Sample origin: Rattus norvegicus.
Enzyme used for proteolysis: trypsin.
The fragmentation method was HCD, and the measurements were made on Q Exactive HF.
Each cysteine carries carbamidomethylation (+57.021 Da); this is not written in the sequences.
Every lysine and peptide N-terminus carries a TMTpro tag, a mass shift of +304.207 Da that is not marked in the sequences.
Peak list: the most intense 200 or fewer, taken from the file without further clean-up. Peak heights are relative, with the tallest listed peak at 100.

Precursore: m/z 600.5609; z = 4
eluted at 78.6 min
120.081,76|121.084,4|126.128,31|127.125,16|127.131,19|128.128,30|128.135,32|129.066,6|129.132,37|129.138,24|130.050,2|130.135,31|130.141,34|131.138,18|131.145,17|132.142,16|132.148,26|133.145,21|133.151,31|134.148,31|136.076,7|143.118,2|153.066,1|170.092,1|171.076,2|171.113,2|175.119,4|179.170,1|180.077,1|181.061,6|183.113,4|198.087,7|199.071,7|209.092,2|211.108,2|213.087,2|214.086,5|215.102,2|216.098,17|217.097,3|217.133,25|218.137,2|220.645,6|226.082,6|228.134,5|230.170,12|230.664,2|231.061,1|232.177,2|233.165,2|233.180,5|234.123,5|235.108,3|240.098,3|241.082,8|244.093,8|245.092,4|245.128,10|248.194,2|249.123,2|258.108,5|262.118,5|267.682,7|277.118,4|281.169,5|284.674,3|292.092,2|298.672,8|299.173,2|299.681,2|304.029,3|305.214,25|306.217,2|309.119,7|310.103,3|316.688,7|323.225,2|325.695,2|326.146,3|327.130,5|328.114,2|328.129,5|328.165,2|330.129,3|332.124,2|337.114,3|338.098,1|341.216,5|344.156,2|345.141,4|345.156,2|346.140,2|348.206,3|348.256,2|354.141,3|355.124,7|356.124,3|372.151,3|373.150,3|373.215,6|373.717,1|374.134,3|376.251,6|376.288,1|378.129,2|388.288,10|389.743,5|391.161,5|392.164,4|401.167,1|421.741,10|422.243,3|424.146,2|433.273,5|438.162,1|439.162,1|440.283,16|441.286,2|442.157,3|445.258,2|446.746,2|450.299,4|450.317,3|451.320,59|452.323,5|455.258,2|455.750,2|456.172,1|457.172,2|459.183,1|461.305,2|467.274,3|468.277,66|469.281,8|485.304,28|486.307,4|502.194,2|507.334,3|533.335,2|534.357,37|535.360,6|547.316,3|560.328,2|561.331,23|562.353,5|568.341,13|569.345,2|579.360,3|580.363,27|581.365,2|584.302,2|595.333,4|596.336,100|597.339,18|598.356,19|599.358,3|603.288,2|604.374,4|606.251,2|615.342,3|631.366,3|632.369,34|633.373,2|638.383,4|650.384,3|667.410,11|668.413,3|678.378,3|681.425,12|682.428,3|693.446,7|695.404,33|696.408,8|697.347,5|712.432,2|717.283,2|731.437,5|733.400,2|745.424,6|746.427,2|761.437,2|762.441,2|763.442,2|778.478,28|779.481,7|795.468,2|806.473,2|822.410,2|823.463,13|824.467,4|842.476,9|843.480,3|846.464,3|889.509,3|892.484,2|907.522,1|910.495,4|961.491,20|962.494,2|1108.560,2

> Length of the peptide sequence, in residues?
Residues: 14.

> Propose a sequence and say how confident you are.
1. YQVQSQENFEPFM(ox)K (99%)

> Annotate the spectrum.
* 120.08 = imm. F
* 121.08 = imm. F+i
* 126.13 = reporter ion
* 127.13 = reporter ion
* 127.13 = reporter ion
* 128.13 = reporter ion
* 128.14 = reporter ion
* 129.13 = reporter ion
* 129.14 = reporter ion
* 130.14 = reporter ion
* 130.14 = reporter ion
* 131.14 = reporter ion
* 131.15 = reporter ion
* 132.14 = reporter ion
* 132.15 = reporter ion
* 133.15 = reporter ion
* 133.15 = reporter ion
* 134.15 = reporter ion
* 136.08 = imm. Y
* 198.09 = int QS-H2O
* 216.10 = int QS
* 217.13 = int PF-CO
* 218.14 = int PF-CO+i
* 226.08 = int EN-H2O
* 228.13 = int QV
* 234.12 = int NF-CO
* 240.10 = int QE-H2O
* 244.09 = int EN
* 245.13 = int PF
* 249.12 = int FE-CO
* 258.11 = int QE
* 262.12 = int NF
* 267.68 = y(2)-CH4SO^2
* 277.12 = int FE
* 299.68 = y(2)^2
* 305.21 = tag ion
* 306.22 = tag ion+i
* 326.15 = int QSQ-H2O
* 327.13 = int SQE-H2O
* 341.22 = y(3)-CH4SO^2
* 344.16 = int QSQ
* 345.14 = int SQE
* 354.14 = int QEN-H2O
* 372.15 = int QEN
* 373.15 = int ENF-H2O
* 373.22 = y(3)^2
* 373.72 = y(3)^2+i
* 389.74 = y(4)-CH4SO^2
* 391.16 = int ENF
* 392.16 = int PFM(ox)
* 421.74 = y(4)^2
* 422.24 = y(4)^2+i
* 440.28 = a(1)
* 441.29 = a(1)+i
* 451.32 = y(1)
* 452.32 = y(1)+i
* 459.18 = int SQEN
* 468.28 = b(1)
* 469.28 = b(1)+i
* 534.36 = y(2)-CH4SO
* 535.36 = y(2)-CH4SO+i
* 568.34 = a(2)
* 569.35 = a(2)+i
* 596.34 = b(2)
* 597.34 = b(2)+i
* 598.36 = y(2)
* 599.36 = y(2)+i
* 667.41 = a(3)
* 668.41 = a(3)+i
* 678.38 = b(3)-NH3
* 681.43 = y(3)-CH4SO
* 682.43 = y(3)-CH4SO+i
* 695.40 = b(3)
* 696.41 = b(3)+i
* 745.42 = y(3)
* 746.43 = y(3)+i
* 778.48 = y(4)-CH4SO
* 779.48 = y(4)-CH4SO+i
* 795.47 = a(4)
* 823.46 = b(4)
* 824.47 = y(4)-H2O
* 842.48 = y(4)
* 843.48 = y(4)+i
* 892.48 = b(5)-H2O
* 907.52 = y(5)-CH4SO
* 910.50 = b(5)

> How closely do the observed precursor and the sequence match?
The calculated m/z comes out at 600.5604, for an error of +0.9 ppm.

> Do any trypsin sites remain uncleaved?
Missed cleavages: none.

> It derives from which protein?
Fatty acid-binding protein, liver (Fabp1, P02692), residues 7 to 20.

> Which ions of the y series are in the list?
y1, y2, y3 and y4.